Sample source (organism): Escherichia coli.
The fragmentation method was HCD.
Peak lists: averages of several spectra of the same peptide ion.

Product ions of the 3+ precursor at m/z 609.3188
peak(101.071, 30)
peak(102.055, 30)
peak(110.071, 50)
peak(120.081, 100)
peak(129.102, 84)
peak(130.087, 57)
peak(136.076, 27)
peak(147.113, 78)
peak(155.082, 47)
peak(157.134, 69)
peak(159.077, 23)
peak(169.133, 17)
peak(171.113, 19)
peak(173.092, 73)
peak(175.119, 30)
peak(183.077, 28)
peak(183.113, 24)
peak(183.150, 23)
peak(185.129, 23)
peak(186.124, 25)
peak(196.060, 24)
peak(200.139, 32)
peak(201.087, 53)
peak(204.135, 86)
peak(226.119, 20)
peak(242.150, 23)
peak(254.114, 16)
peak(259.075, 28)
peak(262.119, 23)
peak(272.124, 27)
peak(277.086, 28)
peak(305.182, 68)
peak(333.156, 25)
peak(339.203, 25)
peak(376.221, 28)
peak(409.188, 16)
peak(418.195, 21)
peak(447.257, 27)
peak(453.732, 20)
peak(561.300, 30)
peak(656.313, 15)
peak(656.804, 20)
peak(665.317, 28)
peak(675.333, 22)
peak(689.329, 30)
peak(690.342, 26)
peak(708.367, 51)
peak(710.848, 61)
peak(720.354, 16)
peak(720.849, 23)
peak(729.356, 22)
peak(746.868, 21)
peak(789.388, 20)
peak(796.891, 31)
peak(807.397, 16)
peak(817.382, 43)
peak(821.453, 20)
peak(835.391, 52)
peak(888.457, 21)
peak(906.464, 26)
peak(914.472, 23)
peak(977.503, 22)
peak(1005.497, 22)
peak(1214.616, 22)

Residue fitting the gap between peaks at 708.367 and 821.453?
The residue mass of leucine or isoleucine (L/I) is 113.084, which matches the gap of 113.086.

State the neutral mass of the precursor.
Result 1824.935 Da; calc: (m/z − 1.00728) × 3.

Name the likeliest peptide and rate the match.
1. EAAIQVSNVAIFNAATGK, carrying a sodium ion in place of a proton (+21.982 Da) at an undetermined site: almost certain

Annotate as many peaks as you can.
147.113 y1, 204.135 y2, 305.182 y3, 376.221 y4, 447.257 y5, 561.300 y6, 708.367 y7, 821.453 y8, 835.391 b8, 1005.497 b10, 129.102 y1-H2O, 130.087 y1-NH3, 186.124 y2-H2O, 817.382 b8-H2O, 807.397 a8, 977.503 a10, 333.156 int(FNA), 101.071 imm Q, 120.081 imm F

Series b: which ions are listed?
b8 and b10.

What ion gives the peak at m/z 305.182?
mz=305.182; ion=y3; description=the last 3 residues (TGK), charge 1+

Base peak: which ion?
m/z 120.081 is labelled imm F, which refers to the immonium ion of phenylalanine.

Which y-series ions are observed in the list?
y1, y2, y3, y4, y5, y6, y7 and y8.